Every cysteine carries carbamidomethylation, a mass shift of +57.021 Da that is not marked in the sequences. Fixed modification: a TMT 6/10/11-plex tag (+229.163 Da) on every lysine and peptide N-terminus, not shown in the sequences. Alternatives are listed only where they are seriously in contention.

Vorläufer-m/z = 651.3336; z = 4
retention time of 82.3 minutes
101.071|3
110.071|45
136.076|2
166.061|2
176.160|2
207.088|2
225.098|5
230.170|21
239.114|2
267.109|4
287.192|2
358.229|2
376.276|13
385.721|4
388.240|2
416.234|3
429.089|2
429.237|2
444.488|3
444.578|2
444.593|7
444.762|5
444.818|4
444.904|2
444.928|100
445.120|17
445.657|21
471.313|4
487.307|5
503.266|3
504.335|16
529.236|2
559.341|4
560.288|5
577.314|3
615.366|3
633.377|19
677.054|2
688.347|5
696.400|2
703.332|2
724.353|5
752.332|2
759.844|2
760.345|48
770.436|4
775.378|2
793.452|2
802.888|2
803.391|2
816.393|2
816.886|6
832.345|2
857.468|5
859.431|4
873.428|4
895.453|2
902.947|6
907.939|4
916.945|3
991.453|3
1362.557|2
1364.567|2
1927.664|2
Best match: GESGQSTN(deam)REQDLLSHEQK [probable]
PTMs: deamidation on N8 | Elemental formula: C101[13C]8H178N30[15N]2O41 | Theoretical neutral mass: 2601.3036 Da | Bonds covered: 14 of 18 | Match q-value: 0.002 | From protein: Semenogelin-1 (SEMG1, P04279) | Measured neutral mass: 2601.305 Da | Stretches of unproven order: T7-N8, R9-D12
Peak identities:
- immonium Q, 101.07
- immonium H, 110.07
- internal SH-H2O, 207.09
- internal SH, 225.10
- cleaved tag, 230.17
- internal HE-CO, 239.11
- internal HE, 267.11
- b1+, 287.19
- y1+, 376.28
- y4++, 385.72
- a2+, 388.24
- b2+, 416.23
- y5++, 429.24
- y2-NH3+, 487.31
- b3+, 503.27
- y2+, 504.34
- internal N(deam)REQ, 529.24
- b4+, 560.29
- y3-H2O+, 615.37
- y3+, 633.38
- b5+, 688.35
- b12++, 760.35
- y4+, 770.44
- b6+, 775.38
- b13++, 816.89
- y5+, 857.47
- b14++, 873.43
- b15-H2O++, 907.94
- b15++, 916.95
- b8+, 991.45

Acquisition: Organism: Homo sapiens. Cell-free seminal plasma; reduction with TCEP, alkylation with IAA, acetone precipitation, trypsin digestion; TMT 10-plex labelling, C18 clean-up; nano-LC C18 320 min gradient on LTQ-Orbitrap Velos, positive mode, top-50 HCD MS2. Sample details: material: seminal plasma. Digestion of the proteins employed trypsin. Tandem mass spectra were obtained on LTQ Orbitrap Velos by means of HCD fragmentation.